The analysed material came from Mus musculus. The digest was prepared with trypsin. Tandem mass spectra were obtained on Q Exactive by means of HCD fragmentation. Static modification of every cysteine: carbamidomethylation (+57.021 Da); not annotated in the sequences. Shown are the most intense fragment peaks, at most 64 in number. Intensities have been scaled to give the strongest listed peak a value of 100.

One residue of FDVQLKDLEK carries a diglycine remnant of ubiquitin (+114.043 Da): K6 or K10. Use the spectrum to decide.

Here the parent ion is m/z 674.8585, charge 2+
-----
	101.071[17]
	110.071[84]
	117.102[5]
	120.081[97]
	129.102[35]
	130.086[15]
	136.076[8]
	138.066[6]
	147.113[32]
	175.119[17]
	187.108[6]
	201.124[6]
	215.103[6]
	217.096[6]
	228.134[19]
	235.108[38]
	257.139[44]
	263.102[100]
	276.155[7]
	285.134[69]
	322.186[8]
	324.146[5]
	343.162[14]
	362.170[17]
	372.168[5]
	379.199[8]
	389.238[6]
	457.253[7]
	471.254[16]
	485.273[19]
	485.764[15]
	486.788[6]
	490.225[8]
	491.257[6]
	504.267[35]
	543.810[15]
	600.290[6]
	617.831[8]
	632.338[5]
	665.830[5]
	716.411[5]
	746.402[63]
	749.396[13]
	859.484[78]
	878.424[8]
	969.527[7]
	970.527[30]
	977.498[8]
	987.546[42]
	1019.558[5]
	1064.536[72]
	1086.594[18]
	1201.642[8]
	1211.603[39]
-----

Site assignment: K6 (FDVQLK[GG]DLEK). Modification at K6 explains y(1) at 147.113, y(2) at 276.155 and y(4) at 504.267; modification at K10 does not.

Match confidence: 0.99
Peak annotations:
b(2)	263.102
immonium F	120.081
y(6)	859.484
y(5)	746.402
y(7)	987.546
a(2)	235.108
y(1)-H2O	129.102
y(4)	504.267
y(1)	147.113
y(7)-NH3	970.527
int. VQ	228.134
y(7)-H2O²⁺	485.273
immonium Q	101.071
b(3)	362.170
int. LK[GG]D	471.254
y(7)-NH3²⁺	485.764
y(1)-NH3	130.086
y(8)²⁺	543.810
int. DVQ	343.162
y(9)	1201.642
b(4)	490.225
y(7)-H2O	969.527
y(2)	276.155
int. DV	215.103
y(3)	389.238
int. DV-CO	187.108